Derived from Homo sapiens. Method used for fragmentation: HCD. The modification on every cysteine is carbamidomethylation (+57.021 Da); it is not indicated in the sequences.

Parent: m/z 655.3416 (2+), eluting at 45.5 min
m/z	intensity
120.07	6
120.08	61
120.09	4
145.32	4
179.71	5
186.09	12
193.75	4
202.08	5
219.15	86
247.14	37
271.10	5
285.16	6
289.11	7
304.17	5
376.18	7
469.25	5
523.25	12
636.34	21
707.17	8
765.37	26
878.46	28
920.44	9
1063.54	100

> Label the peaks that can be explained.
[(376.18, "y3 +NDK"), (523.25, "y4 +F"), (636.34, "y5 +L"), (765.37, "y6 +E"), (878.46, "y7 +I"), (1063.54, "y9 +GQ"), (247.14, "b2 +FV"), (304.17, "b3 +G"), (219.15, "a2"), (186.09, "int(GQ)"), (285.16, "int(VGQ)"), (120.08, "Imm-F")]

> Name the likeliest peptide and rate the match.
FVGQIELFNDK, probability 0.99

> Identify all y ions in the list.
y3, y4, y5, y6, y7 and y9.

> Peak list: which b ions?
b2 and b3.

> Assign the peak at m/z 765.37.
m/z 765.37 is identified as y6, representing the last 6 residues (ELFNDK), charge 1+.